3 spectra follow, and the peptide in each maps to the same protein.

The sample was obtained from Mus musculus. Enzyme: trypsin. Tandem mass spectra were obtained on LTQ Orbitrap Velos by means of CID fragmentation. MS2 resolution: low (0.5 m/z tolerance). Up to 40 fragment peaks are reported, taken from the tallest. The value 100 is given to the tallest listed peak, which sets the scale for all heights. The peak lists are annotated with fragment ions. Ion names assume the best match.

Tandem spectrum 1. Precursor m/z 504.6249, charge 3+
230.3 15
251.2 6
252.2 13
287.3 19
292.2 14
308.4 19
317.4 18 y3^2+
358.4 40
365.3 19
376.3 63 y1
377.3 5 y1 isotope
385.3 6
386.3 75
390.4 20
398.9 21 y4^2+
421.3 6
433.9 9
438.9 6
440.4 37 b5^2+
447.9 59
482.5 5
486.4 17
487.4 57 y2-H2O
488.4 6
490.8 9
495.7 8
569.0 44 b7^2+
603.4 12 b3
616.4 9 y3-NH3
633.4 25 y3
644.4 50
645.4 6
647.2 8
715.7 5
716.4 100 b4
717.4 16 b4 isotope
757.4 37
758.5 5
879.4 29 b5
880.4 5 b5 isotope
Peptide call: [TMT6plex]-LMEIYQEK[TMT6plex]
Confidence: confident, 98%

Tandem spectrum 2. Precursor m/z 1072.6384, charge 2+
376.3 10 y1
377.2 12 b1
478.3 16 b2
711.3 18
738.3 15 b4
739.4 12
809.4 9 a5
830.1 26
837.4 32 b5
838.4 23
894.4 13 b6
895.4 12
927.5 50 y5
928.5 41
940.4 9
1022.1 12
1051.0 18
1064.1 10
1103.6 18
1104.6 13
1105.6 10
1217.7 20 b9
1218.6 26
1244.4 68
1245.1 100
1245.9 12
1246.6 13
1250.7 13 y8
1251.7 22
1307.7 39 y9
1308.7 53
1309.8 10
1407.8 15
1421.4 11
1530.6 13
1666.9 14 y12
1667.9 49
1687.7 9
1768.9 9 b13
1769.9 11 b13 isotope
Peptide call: [TMT6plex]-FTPYVGPIIPC[Nethylmaleimide]ILK[TMT6plex]
Confidence: confident, 99%

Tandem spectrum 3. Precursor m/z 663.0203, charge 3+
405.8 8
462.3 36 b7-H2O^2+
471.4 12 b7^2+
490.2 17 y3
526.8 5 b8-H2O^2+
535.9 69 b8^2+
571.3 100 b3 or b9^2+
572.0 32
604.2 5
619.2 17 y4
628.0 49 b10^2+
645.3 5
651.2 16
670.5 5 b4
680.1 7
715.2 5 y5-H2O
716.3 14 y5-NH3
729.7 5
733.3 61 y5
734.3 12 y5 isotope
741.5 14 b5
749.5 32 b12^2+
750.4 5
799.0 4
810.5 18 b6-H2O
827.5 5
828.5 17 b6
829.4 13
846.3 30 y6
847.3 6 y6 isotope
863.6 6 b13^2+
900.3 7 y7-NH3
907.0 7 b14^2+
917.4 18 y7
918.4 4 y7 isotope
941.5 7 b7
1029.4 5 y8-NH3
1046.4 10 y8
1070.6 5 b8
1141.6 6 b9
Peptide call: [TMT6plex]-ILDVASLEALNEC[Nethylmaleimide]SR
Confidence: confident, 99%

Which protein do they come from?
Stalled ribosome sensor GCN1 (Gcn1, E9PVA8).